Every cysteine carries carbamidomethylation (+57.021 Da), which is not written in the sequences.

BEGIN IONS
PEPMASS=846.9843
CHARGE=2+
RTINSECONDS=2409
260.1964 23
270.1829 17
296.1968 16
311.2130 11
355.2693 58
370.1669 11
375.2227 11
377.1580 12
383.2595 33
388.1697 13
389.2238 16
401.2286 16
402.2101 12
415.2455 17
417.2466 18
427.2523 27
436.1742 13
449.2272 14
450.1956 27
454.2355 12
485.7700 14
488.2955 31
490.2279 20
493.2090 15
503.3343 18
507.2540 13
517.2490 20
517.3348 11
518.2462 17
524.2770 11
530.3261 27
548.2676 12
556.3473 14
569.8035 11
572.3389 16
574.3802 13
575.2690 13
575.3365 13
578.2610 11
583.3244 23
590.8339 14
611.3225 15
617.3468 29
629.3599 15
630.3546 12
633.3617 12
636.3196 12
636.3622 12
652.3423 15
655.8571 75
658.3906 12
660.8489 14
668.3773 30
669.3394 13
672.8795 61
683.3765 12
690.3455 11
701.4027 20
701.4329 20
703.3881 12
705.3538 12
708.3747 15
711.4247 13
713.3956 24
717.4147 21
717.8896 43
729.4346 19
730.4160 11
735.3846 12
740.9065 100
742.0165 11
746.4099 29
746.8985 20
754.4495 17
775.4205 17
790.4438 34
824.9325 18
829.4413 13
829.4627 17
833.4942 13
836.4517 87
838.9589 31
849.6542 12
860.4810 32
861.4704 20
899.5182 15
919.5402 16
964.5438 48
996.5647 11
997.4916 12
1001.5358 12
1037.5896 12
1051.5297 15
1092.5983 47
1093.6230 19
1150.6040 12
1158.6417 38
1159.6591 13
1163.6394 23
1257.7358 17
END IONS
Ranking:
#1 LVGIFAGAKPTSGYAIK - high
Modifications: none
Formula: C80H129N19O21
Monoisotopic mass: 1691.9610 Da
Bond coverage: 10 of 16
Stretches of unproven order: P10-A15, I16-K17
Fragment annotation:
260.1964 y2
270.1829 b3
355.2693 a4
383.2595 b4
417.2466 int. VGIF
530.3261 b5
655.8571 y13^2
658.3906 b7
672.8795 b14-H2O^2
701.4329 a8
703.3881 y14-H2O^2
708.3747 b15-H2O^2
711.4247 b8-H2O
729.4346 b8
740.9065 y15^2
790.4438 y16^2
836.4517 y8
964.5438 y9
1092.5983 y11
1163.6394 y12

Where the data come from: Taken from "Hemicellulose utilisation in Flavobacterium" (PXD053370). Sample from Flavobacterium sp. F52. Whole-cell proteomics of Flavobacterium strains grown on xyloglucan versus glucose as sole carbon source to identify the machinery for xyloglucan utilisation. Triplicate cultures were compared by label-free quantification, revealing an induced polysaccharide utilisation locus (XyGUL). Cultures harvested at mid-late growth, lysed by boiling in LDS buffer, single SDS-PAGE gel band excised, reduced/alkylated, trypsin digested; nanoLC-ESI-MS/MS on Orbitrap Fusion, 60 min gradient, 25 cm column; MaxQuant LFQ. Experimental condition: strain: DSM2064 (UW101); material: whole cells; medium: minimal A medium with xyloglucan. Cleaved with trypsin. Instrument | Orbitrap Fusion.